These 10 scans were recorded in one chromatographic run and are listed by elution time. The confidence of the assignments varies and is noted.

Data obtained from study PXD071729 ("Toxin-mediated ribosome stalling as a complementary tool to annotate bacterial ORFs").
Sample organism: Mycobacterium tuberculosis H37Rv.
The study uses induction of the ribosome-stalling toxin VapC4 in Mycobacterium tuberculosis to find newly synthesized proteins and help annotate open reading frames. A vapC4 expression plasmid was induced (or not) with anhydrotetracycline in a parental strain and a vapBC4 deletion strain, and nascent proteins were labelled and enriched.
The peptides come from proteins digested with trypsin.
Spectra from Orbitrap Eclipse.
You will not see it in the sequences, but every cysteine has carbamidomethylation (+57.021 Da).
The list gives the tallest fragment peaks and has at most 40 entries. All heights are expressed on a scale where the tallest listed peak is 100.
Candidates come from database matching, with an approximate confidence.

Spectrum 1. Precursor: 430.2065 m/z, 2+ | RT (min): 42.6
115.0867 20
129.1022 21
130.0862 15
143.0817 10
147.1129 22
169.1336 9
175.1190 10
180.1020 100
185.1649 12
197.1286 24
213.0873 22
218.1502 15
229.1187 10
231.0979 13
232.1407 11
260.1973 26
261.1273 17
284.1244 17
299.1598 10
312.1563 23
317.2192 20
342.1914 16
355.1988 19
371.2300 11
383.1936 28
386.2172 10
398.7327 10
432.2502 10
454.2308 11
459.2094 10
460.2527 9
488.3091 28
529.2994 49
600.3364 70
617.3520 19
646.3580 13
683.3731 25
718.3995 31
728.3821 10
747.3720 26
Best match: DFHIDGR (highly likely, 90%)
Formula: C37H54N12O12 | Bonds covered: 4 of 6 | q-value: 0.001 | Protein match: Probable N-acetyltransferase Rv2775 (Rv2775, O33317) | Location: 142-148 | Order taken from the database: D1-F2, I4-D5
Ions assigned:
mz,ion
175.12,y1
232.14,y2
460.25,y4
299.16,y5++
Likely also present: LM[Oxidation]APDVAK (2+), giving y1 147.11, y2 218.15, b2 261.13, y3 317.22, y5 529.30, y6 600.34, y7 747.37

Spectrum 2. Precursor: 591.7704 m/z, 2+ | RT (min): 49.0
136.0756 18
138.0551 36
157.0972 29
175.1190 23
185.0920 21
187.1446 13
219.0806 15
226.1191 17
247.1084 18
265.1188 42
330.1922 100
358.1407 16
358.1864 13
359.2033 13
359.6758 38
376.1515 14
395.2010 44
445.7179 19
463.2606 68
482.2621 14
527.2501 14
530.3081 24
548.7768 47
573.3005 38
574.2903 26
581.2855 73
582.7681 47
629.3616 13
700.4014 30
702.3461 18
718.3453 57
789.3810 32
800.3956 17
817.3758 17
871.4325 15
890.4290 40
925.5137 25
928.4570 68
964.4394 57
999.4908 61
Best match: EYTAHWYGR (almost certain, 99%)
Formula: C55H71N15O15 | Bonds covered: 7 of 8 | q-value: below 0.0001 | Protein match: Transketolase (tkt, P9WG25) | Location: 425-433 | Order taken from the database: Y7-G8
Ions assigned:
mz,ion
175.12,y1
395.20,y3
581.29,y4
718.35,y5
359.68,y5++
789.38,y6
890.43,y7
445.72,y7++
527.25,y8++
376.15,b3-H2O
265.12,a2
582.77,prec-H2O++
136.08,Y immonium
Likely also present: AM[Oxidation]FDEVDSPR (2+), giving b2 219.08, y3 359.20, y5 573.30, y6 702.35, y7 817.38, y8 964.44

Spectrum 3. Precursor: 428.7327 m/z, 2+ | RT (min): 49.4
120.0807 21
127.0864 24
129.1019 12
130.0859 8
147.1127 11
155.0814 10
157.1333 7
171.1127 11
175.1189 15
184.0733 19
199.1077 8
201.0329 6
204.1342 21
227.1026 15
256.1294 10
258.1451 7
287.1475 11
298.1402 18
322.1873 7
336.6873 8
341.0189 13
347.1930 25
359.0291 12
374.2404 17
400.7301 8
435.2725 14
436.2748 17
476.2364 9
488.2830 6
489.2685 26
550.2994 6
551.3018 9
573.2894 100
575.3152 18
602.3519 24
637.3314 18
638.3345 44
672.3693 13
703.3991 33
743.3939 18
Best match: FGAYIASK (about even, 60%) or something unlisted (about even, 40%)
Ions assigned:
mz,ion
147.11,y1
129.10,y1-H2O
130.09,y1-NH3
120.08,F immonium
Likely also present: GPTLDGIGK (2+), giving b2 155.08, y2 204.13, b3 256.13, y4 374.24, y5 489.27, y6 602.35, y7 703.40

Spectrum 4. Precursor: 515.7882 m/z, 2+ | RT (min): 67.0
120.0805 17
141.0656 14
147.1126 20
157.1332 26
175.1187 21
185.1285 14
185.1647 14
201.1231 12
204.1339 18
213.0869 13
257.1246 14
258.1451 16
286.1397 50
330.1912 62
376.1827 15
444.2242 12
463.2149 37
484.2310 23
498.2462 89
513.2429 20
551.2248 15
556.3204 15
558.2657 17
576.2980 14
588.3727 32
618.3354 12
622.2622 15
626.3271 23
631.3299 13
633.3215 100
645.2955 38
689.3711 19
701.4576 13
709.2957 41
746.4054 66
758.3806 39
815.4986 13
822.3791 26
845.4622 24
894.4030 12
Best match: EVFVNGIPR (highly likely, 90%)
Formula: C47H75N13O13 | Bonds covered: 3 of 8 | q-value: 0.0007 | Protein match: Oxygen sensor histidine kinase response regulator DevS/DosS (devS, P9WGK3) | Location: 297-305 | Order taken from the database: E1-F3, N5-P8
Ions assigned:
mz,ion
175.12,y1
556.32,y5
376.18,b3
201.12,a2
120.08,F immonium
Likely also present: NAAQQLVLSADNM[Oxidation]R (3+), giving b3 257.12, b5 513.24, y4 551.22, y5 622.26, b6 626.33, y6 709.30, y7 822.38

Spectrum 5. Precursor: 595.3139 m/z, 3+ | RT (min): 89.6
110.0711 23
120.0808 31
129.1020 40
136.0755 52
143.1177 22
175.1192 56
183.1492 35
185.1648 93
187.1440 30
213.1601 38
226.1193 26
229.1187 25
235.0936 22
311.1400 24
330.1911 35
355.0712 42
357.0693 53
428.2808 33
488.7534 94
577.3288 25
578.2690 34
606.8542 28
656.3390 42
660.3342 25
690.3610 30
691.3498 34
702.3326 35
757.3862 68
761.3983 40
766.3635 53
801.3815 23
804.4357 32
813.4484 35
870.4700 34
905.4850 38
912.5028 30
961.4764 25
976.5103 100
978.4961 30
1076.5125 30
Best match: M[Oxidation]SPDVGVVLLTGNGPSPK (about even, 60%) or something unlisted (about even, 40%)
Ions assigned:
mz,ion
656.34,y7
757.39,y8
870.47,y9
801.38,b8
129.10,y1-H2O

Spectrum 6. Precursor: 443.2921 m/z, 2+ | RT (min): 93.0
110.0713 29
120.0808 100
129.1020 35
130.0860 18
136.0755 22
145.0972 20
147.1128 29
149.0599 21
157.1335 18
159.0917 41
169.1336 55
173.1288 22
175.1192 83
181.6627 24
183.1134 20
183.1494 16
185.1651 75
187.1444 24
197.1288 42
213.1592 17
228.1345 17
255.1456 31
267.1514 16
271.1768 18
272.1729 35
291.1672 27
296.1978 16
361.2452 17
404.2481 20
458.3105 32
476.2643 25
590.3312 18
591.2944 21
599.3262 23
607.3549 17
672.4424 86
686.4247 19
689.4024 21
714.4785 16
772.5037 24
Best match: LNLALTLK (highly likely, 90%)
Formula: C41H76N10O11 | Bonds covered: 4 of 7 | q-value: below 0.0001 | Protein match: Energy-dependent translational throttle protein EttA (ettA, P9WQK3) | Location: 451-458 | Order taken from the database: L3-L5, T6-L7
Ions assigned:
mz,ion
147.11,y1
361.25,y3
772.50,y7
228.13,b2
129.10,y1-H2O
130.09,y1-NH3

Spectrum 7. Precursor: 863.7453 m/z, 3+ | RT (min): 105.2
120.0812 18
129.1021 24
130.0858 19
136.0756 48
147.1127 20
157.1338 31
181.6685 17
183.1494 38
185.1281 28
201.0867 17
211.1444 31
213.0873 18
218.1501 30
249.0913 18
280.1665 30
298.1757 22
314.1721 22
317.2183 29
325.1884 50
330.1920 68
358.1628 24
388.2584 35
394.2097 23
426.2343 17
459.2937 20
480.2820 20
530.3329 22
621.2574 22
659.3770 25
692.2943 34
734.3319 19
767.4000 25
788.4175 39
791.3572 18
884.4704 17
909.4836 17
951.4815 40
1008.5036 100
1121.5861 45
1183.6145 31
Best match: M[Oxidation]TIWGNHSATQYPDLFHAEVAGK (about even, 60%) or something unlisted (about even, 40%)
Ions assigned:
mz,ion
147.11,y1
1183.61,y11
249.09,b2
129.10,y1-H2O
130.09,y1-NH3
298.18,b3-CH4SO
120.08,F immonium
136.08,Y immonium

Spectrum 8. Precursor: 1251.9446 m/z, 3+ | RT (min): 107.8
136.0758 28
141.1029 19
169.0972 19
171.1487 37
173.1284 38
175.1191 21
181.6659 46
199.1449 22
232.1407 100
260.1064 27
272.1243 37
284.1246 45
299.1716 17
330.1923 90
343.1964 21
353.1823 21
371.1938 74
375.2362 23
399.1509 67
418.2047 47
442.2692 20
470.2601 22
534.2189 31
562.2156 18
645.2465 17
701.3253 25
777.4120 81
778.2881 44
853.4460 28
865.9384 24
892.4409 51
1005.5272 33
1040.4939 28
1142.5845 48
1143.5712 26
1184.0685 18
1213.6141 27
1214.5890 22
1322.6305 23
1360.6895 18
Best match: VVDGVVSDEIVYLTADEEDRHVVAQANSPIDADGR (about even, 60%) or something unlisted (about even, 40%)
Ions assigned:
mz,ion
175.12,y1
232.14,y2
418.20,y4
1214.59,y12
853.45,y16++
199.14,b2
371.19,b4
470.26,b5
353.18,b4-H2O
171.15,a2
343.20,a4
442.27,a5
272.12,internal VDG
299.17,internal VAQ
136.08,Y immonium

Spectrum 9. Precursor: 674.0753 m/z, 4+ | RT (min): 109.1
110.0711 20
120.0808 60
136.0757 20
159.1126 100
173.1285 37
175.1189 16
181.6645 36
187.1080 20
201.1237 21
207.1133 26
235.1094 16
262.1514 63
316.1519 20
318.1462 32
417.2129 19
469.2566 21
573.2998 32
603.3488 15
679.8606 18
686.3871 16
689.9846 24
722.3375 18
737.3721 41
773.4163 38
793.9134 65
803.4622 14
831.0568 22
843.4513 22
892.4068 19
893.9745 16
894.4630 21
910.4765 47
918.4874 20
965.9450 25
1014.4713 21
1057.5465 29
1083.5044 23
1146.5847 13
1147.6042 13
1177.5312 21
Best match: SVQLTPHFGNVQAHYDLSDDFFR (highly likely, 90%)
Formula: C122H173N33O37 | Bonds covered: 9 of 22 | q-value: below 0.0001 | Protein match: Cyclopropane mycolic acid synthase 3 (pcaA, P9WPB3) | Location: 2-24 | Order taken from the database: S1-V2, Q3-T5, G9-H14, D16-D20
Ions assigned:
mz,ion
175.12,y1
469.26,y3
1014.47,y8
1177.53,y9
892.41,y15++
965.95,y16++
689.98,y17+++
722.34,y18+++
187.11,b2
910.48,b8
159.11,a2
316.15,internal DLS
110.07,H immonium
120.08,F immonium
136.08,Y immonium
Likely also present: FSTVIDSTLFHSLPVDSR (3+), giving b2 235.11, y2 262.15, y5 573.30, y6 686.39, y7 773.42, y9 1057.55

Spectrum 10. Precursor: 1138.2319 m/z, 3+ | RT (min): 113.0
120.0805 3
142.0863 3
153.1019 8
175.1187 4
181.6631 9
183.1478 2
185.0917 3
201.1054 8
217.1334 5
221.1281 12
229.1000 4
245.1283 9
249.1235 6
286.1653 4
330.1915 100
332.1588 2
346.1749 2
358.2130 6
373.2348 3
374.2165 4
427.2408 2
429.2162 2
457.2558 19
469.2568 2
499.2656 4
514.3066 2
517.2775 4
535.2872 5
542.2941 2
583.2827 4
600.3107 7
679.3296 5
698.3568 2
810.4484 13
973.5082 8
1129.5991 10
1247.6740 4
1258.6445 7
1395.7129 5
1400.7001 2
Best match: TFPMPSPFLVM[Oxidation]ATQNPIEHEGVYPLPEAQR (about even, 55%) or TFPM[Oxidation]PSPFLVMATQNPIEHEGVYPLPEAQR (less likely, 35%)
The fragments leave the site open.
Protein match: Chaperone MoxR1 (moxR1, Q79FN7) | Location: 169-198
Ions assigned (first sequence):
mz,ion
175.12,y1
374.22,y3
600.31,y5
810.45,y7
973.51,y8
1129.60,y10
1258.64,y11
1395.71,y12
698.36,y12++
249.12,b2
346.17,b3
583.28,y5-NH3
221.13,a2
332.16,internal SPF
358.21,internal PFL
429.22,internal PSPF
542.29,internal PSPFL
120.08,F immonium